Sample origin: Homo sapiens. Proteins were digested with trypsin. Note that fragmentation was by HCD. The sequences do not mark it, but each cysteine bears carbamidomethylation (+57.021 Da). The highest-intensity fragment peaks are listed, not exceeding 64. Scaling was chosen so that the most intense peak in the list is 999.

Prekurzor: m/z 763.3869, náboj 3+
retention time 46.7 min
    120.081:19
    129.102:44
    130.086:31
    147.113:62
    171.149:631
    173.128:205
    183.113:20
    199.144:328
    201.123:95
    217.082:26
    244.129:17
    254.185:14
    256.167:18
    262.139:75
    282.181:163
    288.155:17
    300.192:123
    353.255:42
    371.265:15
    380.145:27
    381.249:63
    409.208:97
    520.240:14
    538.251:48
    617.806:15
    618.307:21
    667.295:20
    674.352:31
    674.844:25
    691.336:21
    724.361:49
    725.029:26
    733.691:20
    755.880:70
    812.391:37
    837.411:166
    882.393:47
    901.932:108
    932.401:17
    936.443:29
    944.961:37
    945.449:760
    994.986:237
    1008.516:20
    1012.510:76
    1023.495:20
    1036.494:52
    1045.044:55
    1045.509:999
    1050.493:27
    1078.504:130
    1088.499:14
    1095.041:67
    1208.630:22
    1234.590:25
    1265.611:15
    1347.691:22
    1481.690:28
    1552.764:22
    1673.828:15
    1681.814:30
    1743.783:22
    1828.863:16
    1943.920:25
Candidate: VVTVSEYYLRPVSQQ(+0.98)EFDK (probable)
Modifications: deamidation on Q15; Chemical formula: C104H158N24O34; Precursor error: +0.7 ppm; Intensity explained: 86%; Backbone bonds with an ion: 15 of 18; Organism: Homo sapiens; Residues the ladder does not order: P11-Q14
Peak labels: immonium F = 120.081 | y1-H2O = 129.102 | y1-NH3 = 130.086 | y1 = 147.113 | a2 = 171.149 | int(VT-CO) = 173.128 | int(VT-H2O) = 183.113 | b2 = 199.144 | int(VT) = 201.123 | int(SE) = 217.082 | y2-H2O = 244.129 | y2 = 262.139 | b3-H2O = 282.181 | int(TVS) = 288.155 | b3 = 300.192 | int(SEY) = 380.145 | b4-H2O = 381.249 | y3 = 409.208 | y4-H2O = 520.240 | y4 = 538.251 | y10 2+ = 617.806 | y10 2+ isotope = 618.307 | y5 = 667.295 | y11 2+ = 674.352 | y12 2+ = 755.880 | y13 2+ = 837.411 | y14 2+ = 901.932 | y15-H2O 2+ = 936.443 | y15 2+ = 945.449 | y16 2+ = 994.986 | y17-H2O 2+ = 1036.494 | y17 2+ = 1045.509 | y9 = 1078.504 | y18 2+ = 1095.041 | y11 = 1347.691 | y13 = 1673.828